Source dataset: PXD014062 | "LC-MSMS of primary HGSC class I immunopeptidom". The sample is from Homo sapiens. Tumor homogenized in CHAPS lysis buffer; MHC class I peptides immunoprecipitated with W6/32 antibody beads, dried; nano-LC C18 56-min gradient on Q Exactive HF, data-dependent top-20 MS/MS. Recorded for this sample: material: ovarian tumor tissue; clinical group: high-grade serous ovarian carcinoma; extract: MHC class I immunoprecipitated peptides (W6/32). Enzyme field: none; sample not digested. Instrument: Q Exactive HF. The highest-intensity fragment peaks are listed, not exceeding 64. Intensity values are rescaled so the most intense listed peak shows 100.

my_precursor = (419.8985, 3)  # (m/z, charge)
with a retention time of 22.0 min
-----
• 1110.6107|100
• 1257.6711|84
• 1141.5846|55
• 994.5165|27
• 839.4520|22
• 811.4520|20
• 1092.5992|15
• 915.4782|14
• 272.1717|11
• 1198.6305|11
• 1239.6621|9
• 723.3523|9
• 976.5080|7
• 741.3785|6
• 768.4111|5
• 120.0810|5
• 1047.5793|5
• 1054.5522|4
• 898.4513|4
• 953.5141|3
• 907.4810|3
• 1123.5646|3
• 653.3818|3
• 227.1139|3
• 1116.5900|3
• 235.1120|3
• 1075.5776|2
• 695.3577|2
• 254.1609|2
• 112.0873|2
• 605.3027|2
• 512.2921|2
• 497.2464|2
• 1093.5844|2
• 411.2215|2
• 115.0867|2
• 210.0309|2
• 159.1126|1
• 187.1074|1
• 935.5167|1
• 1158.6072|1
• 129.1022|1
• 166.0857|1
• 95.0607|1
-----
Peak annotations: y1 (166.0857); y5 (605.3027); y8 (915.4782); y10 (1158.6072); b2 (187.1074); b6 (653.3818); b8 (839.4520); b10 (1092.5992); y8-NH3 (898.4513); y9-NH3 (1054.5522); y10-NH3 (1141.5846); b8-H2O++ (411.2215); b10-NH3 (1075.5776); a2 (159.1126); a8 (811.4520); precursor (1257.6711); int. PGRGE (497.2464); imm(R-NH3) (112.0873); imm(F) (120.0810)
Top hit: VSRPGRGEPRF
Probability: 99%
PTMs: none; Explained intensity: 52%; Bonds covered: 6 of 10; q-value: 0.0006